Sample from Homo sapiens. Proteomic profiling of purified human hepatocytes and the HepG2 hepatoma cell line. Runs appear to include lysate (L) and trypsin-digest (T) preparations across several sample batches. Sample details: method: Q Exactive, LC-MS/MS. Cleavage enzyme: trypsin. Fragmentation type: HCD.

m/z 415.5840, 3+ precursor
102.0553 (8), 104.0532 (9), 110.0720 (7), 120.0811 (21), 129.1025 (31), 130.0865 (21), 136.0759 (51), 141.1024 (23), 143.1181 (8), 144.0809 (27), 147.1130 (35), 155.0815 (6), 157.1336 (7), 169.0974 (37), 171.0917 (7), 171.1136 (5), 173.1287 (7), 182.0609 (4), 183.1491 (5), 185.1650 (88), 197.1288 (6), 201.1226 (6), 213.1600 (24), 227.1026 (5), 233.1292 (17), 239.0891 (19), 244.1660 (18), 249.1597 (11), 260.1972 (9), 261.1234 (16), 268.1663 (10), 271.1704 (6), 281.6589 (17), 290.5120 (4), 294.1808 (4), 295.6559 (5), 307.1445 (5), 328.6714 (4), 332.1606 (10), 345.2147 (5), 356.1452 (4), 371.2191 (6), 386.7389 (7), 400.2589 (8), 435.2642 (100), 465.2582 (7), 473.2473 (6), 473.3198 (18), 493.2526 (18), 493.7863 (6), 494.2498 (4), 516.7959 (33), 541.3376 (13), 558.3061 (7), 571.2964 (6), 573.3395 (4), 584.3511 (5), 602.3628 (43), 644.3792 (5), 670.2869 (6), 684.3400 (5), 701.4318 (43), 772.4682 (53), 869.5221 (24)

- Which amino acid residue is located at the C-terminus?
  Residue: lysine (K).

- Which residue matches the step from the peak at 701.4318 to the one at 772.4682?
  The two peaks differ by 71.0364; this matches alanine (A), residue mass 71.0371.

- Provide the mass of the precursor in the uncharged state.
  Neutral mass: 1243.730 Da; formula: (m/z − 1.00728) × 3.

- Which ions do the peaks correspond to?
  m/z 147.1130: y1
m/z 260.1972: y2
m/z 473.3198: y4
m/z 602.3628: y5
m/z 701.4318: y6
m/z 772.4682: y7
m/z 386.7389: y7^2+
m/z 869.5221: y8
m/z 435.2642: y8^2+
m/z 290.5120: y8^3+
m/z 516.7959: y9^2+
m/z 573.3395: y10^2+
m/z 213.1600: b2
m/z 129.1025: y1-H2O
m/z 130.0865: y1-NH3
m/z 584.3511: y5-H2O
m/z 185.1650: a2
m/z 141.1024: internal-PA-CO
m/z 143.1181: internal-AV-CO
m/z 169.0974: internal-PA
m/z 171.1136: internal-AV
m/z 233.1292: internal-YP-CO
m/z 261.1234: internal-YP
m/z 268.1663: internal-PAV
m/z 332.1606: internal-YPA
m/z 102.0553: immonium E
m/z 136.0759: immonium Y

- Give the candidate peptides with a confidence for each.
  VIYPAVEGRIK (prob. 99%)